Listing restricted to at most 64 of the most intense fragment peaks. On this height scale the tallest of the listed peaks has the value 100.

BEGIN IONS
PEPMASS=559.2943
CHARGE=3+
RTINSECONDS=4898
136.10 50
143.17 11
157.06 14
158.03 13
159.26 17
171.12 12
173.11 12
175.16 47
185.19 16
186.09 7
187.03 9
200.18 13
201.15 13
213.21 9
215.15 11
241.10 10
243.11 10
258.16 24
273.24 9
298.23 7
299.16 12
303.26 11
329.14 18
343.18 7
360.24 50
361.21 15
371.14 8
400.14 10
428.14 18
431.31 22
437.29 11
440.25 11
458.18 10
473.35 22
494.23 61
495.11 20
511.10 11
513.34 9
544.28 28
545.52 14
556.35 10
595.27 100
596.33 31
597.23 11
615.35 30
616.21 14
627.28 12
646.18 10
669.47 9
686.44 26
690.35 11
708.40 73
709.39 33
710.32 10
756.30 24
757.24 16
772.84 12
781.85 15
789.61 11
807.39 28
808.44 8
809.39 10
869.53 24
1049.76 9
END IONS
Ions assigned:
ion	m/z
a(2)	143.17
y(1)-H2O	157.06
b(2)	171.12
y(1)	175.16
y(5) 2+	298.23
b(3)	299.16
b(4)	428.14
y(3)	437.29
y(4)	494.23
y(4) 13C	495.11
b(6)	556.35
y(5)	595.27
y(5) 13C	596.33
b(7)	627.28
y(6)-H2O	690.35
y(6)	708.40
y(6) 13C	709.39
b(8)	756.30
y(7)	807.39
y(7) 13C	808.44
b(9)	869.53
Assignment: VAQEAGAELVLTGFDR
Estimated probability: 99%
Mods: none
Formula: C73H118N20O25
Calculated monoisotopic mass: 1674.8577 Da
Precursor mass error: +2.0 ppm
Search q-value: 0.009
Source protein: Enoyl-[acyl-carrier-protein] reductase [NADH] (inhA, P42829)
Protein positions: 28-43
Species: Mycolicibacterium smegmatis

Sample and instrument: Material from Mycolicibacterium smegmatis was analysed. The sample: material: whole cells; medium: Middlebrook 7H9; time: mid-exponential phase (OD600 0.8); genotype: wild type. The peptides come from proteins digested with trypsin. The mass spectrometer used for acquisition was Orbitrap Fusion. The fragment scans are low resolution (about ±0.5 m/z).